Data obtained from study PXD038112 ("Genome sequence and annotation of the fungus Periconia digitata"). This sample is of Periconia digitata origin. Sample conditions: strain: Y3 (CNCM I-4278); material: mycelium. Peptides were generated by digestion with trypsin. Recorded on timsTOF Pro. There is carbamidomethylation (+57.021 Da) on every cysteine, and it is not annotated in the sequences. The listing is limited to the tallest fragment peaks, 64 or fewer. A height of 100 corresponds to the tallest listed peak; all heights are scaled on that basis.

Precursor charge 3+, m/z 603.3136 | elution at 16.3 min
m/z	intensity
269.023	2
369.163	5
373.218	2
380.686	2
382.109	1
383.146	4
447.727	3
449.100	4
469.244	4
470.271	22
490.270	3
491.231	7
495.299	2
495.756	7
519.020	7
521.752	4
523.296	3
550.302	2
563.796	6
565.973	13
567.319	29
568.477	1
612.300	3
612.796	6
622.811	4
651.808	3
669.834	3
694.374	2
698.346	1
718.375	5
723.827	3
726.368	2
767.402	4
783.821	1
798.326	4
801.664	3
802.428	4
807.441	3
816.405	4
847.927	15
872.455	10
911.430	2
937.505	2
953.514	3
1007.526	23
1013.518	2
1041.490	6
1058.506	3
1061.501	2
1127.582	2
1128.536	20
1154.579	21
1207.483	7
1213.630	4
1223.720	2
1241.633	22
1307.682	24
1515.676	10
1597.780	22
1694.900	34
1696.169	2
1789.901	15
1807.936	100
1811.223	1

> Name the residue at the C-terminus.
R, that is, arginine.

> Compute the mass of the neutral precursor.
Neutral mass = 3 × (m/z − 1.00728) = 1806.919 Da.

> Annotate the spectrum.
m/z 373.22: y3
m/z 470.27: y4
m/z 495.30: b4
m/z 495.76: b9-NH3++
m/z 550.30: y5-NH3
m/z 567.32: y5
m/z 612.30: b11-H2O++
m/z 612.80: b11-NH3++
m/z 669.83: b12++
m/z 718.38: b13++
m/z 726.37: y13-H2O++
m/z 807.44: b7
m/z 847.93: y15++
m/z 872.46: y8
m/z 1007.53: b9
m/z 1154.58: b10
m/z 1213.63: a11
m/z 1241.63: b11
m/z 1597.78: y14
m/z 1807.94: prec

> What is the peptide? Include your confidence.
  LPQRPQSEAFSPPPTR - 99%

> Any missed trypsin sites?
No missed cleavages.

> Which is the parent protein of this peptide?
Actin cytoskeleton-regulatory complex protein SLA1 (PDIGIT_LOCUS5138, A0A9W4XHH1), residues 225 to 240.

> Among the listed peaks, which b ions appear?
b4, b7, b9, b10, b11, b12 and b13.